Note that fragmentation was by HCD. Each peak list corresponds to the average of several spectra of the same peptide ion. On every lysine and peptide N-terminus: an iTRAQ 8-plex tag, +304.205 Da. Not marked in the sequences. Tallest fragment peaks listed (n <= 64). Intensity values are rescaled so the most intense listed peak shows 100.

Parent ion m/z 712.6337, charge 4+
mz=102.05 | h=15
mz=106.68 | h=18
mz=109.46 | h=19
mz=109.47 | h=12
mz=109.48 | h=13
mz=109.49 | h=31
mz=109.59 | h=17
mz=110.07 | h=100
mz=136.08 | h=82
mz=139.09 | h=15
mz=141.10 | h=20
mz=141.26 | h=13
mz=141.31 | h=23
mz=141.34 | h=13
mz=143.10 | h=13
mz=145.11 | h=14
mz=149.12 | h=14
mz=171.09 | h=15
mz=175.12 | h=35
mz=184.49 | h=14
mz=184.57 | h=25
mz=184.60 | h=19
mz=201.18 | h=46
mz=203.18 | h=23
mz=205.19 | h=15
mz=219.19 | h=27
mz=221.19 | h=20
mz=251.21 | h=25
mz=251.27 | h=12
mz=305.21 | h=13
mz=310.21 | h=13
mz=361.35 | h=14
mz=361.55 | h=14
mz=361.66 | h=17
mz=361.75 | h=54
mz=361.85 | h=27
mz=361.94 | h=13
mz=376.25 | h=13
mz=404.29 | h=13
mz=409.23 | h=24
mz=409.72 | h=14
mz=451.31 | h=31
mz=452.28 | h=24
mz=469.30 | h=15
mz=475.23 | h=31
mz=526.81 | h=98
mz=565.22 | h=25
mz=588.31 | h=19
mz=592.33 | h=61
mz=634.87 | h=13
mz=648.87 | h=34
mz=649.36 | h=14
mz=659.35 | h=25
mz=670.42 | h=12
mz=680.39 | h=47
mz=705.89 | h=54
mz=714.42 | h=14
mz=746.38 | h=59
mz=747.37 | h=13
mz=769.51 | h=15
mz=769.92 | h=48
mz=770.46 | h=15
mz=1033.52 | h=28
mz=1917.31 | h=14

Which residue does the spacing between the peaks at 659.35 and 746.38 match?
The two peaks differ by 87.03; this matches serine (S), residue mass 87.03.

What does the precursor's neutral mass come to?
2846.506 Da, from (m/z − 1.00728) × 4.

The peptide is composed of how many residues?
Number of residues: 20.

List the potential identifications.
AKEDMLNQLYSSISAIGNER, firm, 99%

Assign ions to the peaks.
Imm-E	102.05
Imm-Y	136.08
y1	175.12
tag ion	305.21
b1	376.25
b3(2+)	469.30
y4	475.23
b4(2+)	526.81
y5	588.31
b5(2+)	592.33
b6(2+)	648.87
y6	659.35
b7(2+)	705.89
y7	746.38
y7+i	747.37
b8(2+)	769.92
y10	1033.52